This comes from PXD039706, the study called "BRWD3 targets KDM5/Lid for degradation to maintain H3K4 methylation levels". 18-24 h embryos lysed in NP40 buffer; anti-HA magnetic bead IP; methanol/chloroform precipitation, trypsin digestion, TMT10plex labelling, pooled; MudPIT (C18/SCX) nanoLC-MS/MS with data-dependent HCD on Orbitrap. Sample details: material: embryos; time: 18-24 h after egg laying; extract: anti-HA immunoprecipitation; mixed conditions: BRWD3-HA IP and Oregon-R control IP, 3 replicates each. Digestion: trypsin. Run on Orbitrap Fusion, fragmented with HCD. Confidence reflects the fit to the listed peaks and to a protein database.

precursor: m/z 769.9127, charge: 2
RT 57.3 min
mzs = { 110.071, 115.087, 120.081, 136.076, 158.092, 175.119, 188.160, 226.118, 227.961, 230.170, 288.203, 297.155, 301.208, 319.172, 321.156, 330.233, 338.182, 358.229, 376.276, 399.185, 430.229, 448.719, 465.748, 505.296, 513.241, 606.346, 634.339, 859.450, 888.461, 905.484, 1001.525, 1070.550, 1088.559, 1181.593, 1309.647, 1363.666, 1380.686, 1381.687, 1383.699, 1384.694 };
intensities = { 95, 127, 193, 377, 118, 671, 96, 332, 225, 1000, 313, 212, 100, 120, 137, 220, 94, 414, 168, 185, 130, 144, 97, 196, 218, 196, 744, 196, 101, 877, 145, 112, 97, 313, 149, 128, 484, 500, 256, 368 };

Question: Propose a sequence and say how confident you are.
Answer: (+229.16)-QFEPQAASLYR [0.99]

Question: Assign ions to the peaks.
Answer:
ion	m/z
intact tag	230.170
y8	905.484
b3	634.339
y1	175.119
b1	358.229
Y immonium	136.076
int. PQ	226.118
y10	1181.593
a1	330.233
int. PQA	297.155
b2	505.296
a3	606.346
b5	859.450
F immonium	120.081
b7	1001.525
y2-NH3	321.156
y1-NH3	158.092
b8-H2O	1070.550
y8-NH3	888.461
b8	1088.559
y2	338.182

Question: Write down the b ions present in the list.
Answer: b1, b2, b3, b5, b7 and b8.

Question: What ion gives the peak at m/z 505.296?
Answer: m/z: 505.296 | Ion: b2 | Description: the first 2 residues (QF), charge 1+

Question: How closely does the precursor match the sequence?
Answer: Against the calculated m/z of 769.9119, the error is +1.1 ppm.